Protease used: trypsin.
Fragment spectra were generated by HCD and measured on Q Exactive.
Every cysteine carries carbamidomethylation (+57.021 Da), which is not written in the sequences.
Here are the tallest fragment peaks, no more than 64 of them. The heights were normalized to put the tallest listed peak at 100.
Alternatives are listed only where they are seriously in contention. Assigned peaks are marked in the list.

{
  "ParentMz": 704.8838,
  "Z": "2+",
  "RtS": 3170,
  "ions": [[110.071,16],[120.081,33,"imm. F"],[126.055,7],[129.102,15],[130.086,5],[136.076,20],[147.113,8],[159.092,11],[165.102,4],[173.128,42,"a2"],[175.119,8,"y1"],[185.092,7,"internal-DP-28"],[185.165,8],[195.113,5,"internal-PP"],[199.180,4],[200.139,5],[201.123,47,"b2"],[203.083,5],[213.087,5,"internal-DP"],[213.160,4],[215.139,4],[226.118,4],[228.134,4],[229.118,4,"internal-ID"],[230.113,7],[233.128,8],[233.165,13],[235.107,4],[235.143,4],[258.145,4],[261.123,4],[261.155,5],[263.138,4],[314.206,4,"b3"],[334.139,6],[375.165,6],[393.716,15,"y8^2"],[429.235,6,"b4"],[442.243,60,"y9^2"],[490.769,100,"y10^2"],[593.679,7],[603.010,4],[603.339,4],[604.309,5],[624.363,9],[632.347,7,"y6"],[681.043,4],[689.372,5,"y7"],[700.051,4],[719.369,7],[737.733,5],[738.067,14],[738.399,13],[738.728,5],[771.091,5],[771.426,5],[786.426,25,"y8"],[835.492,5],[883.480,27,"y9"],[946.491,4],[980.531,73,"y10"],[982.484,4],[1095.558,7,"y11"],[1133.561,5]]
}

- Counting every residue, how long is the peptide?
  14 amino acid residues.

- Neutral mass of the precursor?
  Result 1407.753 Da; calc: (m/z − 1.00728) × 2.

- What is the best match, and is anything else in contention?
  SLIDPPPGPGFGVR
Match confidence: 0.99

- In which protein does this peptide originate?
  NADH dehydrogenase [ubiquinone] flavoprotein 2, mitochondrial (PSYICH_LOCUS7637, A0A9P0CSK2), residues 227 to 240.

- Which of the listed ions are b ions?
  b2, b3 and b4.

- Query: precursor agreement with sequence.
  Error +1.4 ppm vs. calculated m/z 704.8828.